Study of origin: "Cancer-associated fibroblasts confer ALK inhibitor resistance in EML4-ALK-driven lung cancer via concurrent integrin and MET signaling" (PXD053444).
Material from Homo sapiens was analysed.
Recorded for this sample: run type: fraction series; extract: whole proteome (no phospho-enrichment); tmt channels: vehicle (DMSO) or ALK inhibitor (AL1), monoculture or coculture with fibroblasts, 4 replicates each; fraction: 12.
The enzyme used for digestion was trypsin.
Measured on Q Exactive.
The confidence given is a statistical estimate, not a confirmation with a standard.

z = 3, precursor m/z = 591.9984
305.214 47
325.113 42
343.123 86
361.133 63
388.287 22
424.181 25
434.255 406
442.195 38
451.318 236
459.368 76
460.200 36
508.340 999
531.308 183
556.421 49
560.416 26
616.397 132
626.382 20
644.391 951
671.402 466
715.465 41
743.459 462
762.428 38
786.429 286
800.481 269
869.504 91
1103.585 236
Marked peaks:
  451.318 y1 +K(+304.21)
  508.340 y2 +G
  671.402 y3 +Y
  786.429 y4 +D
  434.255 b1 +(+304.21)-E
  531.308 b2 +P
  644.391 b3 +I
  743.459 b4 +V
  800.481 b5 +G
  1103.585 b8 +STD
  626.382 b3-H2O
  869.504 b6-H2O
  616.397 a3
  715.465 a4
  361.133 internal GSTD
  305.214 intact tag
Rank 1: (+304.21)-EPIVGSTDYGK(+304.21)
Est. probability: 0.99
PTMs: a TMTpro tag on the N-terminus and a TMTpro tag on K11
Chemical formula: C67[13C]14H130N14[15N]4O25
Theoretical neutral mass: 1772.9806 Da
Taxon: Homo sapiens
Observed mass: 1772.973 Da
Residues the ladder does not order: S6-T7